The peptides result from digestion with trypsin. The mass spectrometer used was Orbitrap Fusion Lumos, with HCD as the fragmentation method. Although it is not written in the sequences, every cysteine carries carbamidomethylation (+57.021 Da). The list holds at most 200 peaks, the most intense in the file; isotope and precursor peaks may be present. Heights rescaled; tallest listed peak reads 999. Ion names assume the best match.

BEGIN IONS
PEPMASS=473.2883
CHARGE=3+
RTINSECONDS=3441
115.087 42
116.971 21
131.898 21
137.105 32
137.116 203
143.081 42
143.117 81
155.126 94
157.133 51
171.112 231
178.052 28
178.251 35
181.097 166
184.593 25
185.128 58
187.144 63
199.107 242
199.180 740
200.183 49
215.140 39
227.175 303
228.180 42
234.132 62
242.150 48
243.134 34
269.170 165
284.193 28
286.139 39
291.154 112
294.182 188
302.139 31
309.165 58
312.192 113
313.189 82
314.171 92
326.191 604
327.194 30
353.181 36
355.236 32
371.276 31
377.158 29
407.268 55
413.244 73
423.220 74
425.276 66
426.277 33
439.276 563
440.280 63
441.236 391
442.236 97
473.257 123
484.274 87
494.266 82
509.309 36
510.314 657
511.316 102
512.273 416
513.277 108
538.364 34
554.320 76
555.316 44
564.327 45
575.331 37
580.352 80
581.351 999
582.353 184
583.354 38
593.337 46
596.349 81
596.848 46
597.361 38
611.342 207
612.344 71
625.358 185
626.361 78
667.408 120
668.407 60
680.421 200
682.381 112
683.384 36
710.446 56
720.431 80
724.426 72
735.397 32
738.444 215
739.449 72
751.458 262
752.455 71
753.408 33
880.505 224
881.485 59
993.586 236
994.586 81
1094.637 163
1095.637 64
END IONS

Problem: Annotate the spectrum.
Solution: y(1) at 155.13, y(2) at 269.17, y(3) at 326.19, y(4) at 439.28, y(5) at 510.31, y(6) at 581.35, y(7) at 680.42, y(8) at 751.46, y(9) at 880.51, y(10) at 993.59, y(11) at 1094.64, y(12) 2+ at 596.35, b(2) at 227.18, b(4) at 425.28, b(5) at 538.36, b(6) at 667.41, b(7) at 738.44, y(1)-H2O at 137.12, y(3)-NH3 at 309.17, y(6)-NH3 at 564.33, b(4)-H2O at 407.27, b(7)-H2O at 720.43, a(2) at 199.18, a(7) at 710.45, int(AA-CO) at 115.09, int(AA) at 143.08, int(AV-CO) at 143.12, int(AL-CO) at 157.13, int(AV) at 171.11, int(PT-H2O) at 181.10, int(AL) at 185.13, int(TL-CO) at 187.14, int(PT) at 199.11, int(TL) at 215.14, int(AVA) at 242.15, int(LE) at 243.13, int(LPT-H2O) at 294.18, int(LPT) at 312.19, int(AVAA) at 313.19, int(LEA) at 314.17, int(VAAL) at 355.24, int(LEAV) at 413.24, int(PTLE) at 441.24, int(PTLEA) at 512.27, int(PTLEAV) at 611.34, a(2) isotope at 200.18, b(2) isotope at 228.18, y(3) isotope at 327.19, b(4) isotope at 426.28, y(4) isotope at 440.28, int(PTLE) isotope at 442.24, y(5) isotope at 511.32, int(PTLEA) isotope at 513.28, y(6) isotope at 582.35, y(6) 2nd isotope at 583.35, y(12) 2+ isotope at 596.85, int(PTLEAV) isotope at 612.34, b(6) isotope at 668.41, b(7) isotope at 739.45, y(8) isotope at 752.46, y(10) isotope at 994.59, y(11) isotope at 1095.64

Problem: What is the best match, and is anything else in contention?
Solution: ILPTLEAVAALGNK(+8), probability 99%

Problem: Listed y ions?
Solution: y1, y2, y3, y4, y5, y6, y7, y8, y9, y10, y11 and y12.